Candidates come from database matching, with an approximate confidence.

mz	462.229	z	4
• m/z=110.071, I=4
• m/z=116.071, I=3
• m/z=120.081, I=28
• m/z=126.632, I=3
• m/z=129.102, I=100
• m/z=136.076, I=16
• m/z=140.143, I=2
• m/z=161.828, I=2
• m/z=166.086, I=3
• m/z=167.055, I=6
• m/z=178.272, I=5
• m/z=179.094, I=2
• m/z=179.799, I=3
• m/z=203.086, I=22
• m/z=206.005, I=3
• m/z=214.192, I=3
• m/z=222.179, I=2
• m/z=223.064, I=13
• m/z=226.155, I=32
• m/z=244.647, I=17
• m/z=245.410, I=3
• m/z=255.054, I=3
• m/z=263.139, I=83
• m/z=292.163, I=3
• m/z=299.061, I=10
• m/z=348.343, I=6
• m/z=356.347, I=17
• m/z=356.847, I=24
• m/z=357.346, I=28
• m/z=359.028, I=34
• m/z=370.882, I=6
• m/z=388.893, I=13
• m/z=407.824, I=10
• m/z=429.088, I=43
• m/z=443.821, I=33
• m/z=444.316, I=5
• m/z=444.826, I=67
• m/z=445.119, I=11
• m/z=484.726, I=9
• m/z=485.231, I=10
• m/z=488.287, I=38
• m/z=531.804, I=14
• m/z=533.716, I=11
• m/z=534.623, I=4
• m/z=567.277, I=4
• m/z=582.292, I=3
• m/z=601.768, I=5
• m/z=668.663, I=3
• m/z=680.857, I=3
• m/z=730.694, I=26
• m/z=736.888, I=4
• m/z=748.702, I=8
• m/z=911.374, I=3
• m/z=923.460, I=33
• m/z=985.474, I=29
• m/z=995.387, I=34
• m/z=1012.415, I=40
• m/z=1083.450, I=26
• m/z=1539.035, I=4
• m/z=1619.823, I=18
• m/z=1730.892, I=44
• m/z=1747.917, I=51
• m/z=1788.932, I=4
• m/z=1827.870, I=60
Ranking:
1. KYS[Phospho]TSHLDAFKPKPF [35%]
2. KY[Phospho]STSHLDAFKPKPF [25%]
3. KYSTS[Phospho]HLDAFKPKPF [25%]
4. KYST[Phospho]SHLDAFKPKPF [10%]
The site of the modification is ambiguous.
Taxon: Exaiptasia diaphana | Measured neutral mass: 1844.887 Da
Fragment ions (first sequence):
110.071 → imm. H
120.081 → imm. F
136.076 → imm. Y
166.086 → y1
244.647 → y4++
263.139 → y2
292.163 → b2
488.287 → y4
531.804 → y9++
533.716 → b9-NH3++
923.460 → precursor++
985.474 → b9-H3PO4
995.387 → b8-NH3
1012.415 → b8
1083.450 → b9
1619.823 → y14-H3PO4

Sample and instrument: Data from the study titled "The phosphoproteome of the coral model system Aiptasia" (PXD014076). The sample was taken from Exaiptasia diaphana. Recorded for this sample: material: whole anemones; extract: TiO2 phosphopeptide enrichment after high pH fractionation. Digestion enzyme: trypsin. Where isotope peaks gave a fragment's charge, it was converted to its singly charged m/z.